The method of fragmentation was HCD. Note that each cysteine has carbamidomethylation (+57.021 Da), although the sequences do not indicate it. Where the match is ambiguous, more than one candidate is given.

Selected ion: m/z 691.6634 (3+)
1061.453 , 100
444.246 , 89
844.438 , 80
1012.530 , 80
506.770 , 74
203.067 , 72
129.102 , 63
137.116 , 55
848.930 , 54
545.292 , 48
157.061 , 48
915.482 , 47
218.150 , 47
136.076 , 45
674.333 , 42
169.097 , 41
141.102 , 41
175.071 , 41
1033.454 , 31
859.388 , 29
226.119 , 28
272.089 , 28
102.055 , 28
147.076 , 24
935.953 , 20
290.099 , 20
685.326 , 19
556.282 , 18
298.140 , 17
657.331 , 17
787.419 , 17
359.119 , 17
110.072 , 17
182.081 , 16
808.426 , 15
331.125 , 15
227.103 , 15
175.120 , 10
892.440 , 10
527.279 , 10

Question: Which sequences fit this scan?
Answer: {"SDSSPTRNSEPAGLETPEAK": 0.99}

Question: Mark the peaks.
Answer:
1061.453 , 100 b10
444.246 , 89 y4
844.438 , 80 y8
1012.530 , 80 y10
506.770 , 74 y10^2
203.067 , 72 b2
129.102 , 63 y1-18
137.116 , 55 n/a
848.930 , 54 y16^2
545.292 , 48 y5
157.061 , 48 n/a
915.482 , 47 y9
218.150 , 47 y2
136.076 , 45 n/a
674.333 , 42 y6
169.097 , 41 internal PA
141.102 , 41 internal PA-28
175.071 , 41 a2
1033.454 , 31 a10
859.388 , 29 n/a
226.119 , 28 internal PAG
272.089 , 28 b3-18
102.055 , 28 immonium E
147.076 , 24 n/a
935.953 , 20 y18^2
290.099 , 20 b3
685.326 , 19 internal PTRNSE
556.282 , 18 internal PTRNS
298.140 , 17 internal EPA
657.331 , 17 n/a
787.419 , 17 y7
359.119 , 17 b4-18
110.072 , 17 n/a
182.081 , 16 n/a
808.426 , 15 n/a
331.125 , 15 internal NSE
227.103 , 15 internal EP
175.120 , 10 n/a
892.440 , 10 y17^2
527.279 , 10 y5-18

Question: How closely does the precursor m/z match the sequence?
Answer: m/z (calc) = 691.6625; error = +1.2 ppm.

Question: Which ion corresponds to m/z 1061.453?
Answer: What appears at m/z 1061.453 is b10, namely the first 10 residues (SDSSPTRNSE), charge 1+.